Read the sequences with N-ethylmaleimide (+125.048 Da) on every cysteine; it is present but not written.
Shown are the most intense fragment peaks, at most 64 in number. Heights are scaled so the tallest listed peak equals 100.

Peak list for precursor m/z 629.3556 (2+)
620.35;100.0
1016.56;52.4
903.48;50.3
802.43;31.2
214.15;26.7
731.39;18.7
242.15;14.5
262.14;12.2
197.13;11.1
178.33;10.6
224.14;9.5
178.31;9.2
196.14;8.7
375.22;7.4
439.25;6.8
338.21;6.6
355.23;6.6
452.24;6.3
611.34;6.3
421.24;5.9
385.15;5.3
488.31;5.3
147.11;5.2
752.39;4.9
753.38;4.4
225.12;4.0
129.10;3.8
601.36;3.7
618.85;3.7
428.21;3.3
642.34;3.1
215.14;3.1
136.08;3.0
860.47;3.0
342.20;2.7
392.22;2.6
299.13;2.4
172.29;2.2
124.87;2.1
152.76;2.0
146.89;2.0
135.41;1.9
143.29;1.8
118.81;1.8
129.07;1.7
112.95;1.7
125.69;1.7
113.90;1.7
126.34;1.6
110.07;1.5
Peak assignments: y1 +K 147.11, y2 +D 262.14, y3 +L 375.22, y4 +L 488.31, y6 +NE 731.39, y7 +A 802.43, y8 +T 903.48, y8(2+) 452.24, y9 +L 1016.56, b2 +QL 242.15, b3 +L 355.23, y1-H2O 129.10, b2-H2O 224.14, b2-NH3 225.12, b3-NH3 338.21, b4-NH3 439.25, b7-H2O 752.39, b7-NH3 753.38, a2 214.15, precursor-H2O(2+) 620.35, internal-LT-H2O 197.13, internal-LT 215.14, internal-LLD 342.20, internal-ANEL 428.21
Assignment: QLLTANELLDK
Match probability: 99%
Next best: n/a
Mods: none
Molecular formula: C55H96N14O19
Monoisotopic mass: 1256.6976 Da
Precursor error: -0.8 ppm
Bond coverage: 8 of 10
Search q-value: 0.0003
Order not fixed by the main ion series: Q1-L2, N6-E7

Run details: The study's record names Yarrowia lipolytica and Rhodotorula toruloides. Recorded for this sample: strain: IFO0880; material: cells; method: label-free data-dependent acquisition, Orbitrap Fusion Lumos. The protease here was trypsin. The spectra were recorded with HCD fragmentation.